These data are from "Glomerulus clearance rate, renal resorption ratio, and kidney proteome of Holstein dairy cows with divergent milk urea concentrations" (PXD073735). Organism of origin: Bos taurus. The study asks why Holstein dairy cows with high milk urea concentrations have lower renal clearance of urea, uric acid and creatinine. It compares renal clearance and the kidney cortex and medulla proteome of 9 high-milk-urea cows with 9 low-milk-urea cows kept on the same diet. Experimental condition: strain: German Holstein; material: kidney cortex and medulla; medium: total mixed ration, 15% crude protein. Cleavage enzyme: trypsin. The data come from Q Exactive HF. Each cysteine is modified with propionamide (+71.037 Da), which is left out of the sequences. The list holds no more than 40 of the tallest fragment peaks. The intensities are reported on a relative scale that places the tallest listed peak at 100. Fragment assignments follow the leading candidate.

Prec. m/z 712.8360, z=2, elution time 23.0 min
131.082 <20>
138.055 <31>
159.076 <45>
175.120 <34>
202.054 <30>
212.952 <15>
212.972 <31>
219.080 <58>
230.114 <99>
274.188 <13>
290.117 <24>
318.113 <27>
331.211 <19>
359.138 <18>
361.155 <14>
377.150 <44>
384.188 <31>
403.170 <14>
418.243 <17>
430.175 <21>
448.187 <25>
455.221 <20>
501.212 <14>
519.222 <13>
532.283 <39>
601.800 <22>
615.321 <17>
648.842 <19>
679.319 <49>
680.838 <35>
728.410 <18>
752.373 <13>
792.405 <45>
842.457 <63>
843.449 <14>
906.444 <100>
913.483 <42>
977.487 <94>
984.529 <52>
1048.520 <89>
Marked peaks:
131.082  a2
159.076  b2
175.120  y1
219.080  int(AM(ox))
230.114  b3
274.188  y2
290.117  int(AAM(ox))
331.211  y3
359.138  b4-18
361.155  int(AAM(ox)A)
377.150  b4
384.188  b5-64
418.243  y4
430.175  b5-18
448.187  b5
501.212  b6-18
519.222  b6
532.283  y5
615.321  y6-64
679.319  y6
680.838  parent-64^2
728.410  y7-64
792.405  y7
906.444  y8
913.483  y9-64
977.487  y9
984.529  y10-64
1048.520  y10
Leading candidate: SAAM(ox)AANLM(ox)NSGVR
How sure: 0.99
Modified residues: oxidation on M4 and oxidation on M9 | Error: +1.9 ppm | Intensity explained: 78% | Bond coverage: 12 of 13 | Protein match: 15-hydroxyprostaglandin dehydrogenase [NAD(+)] (HPGD, Q3T0C2) | Residues: 164-177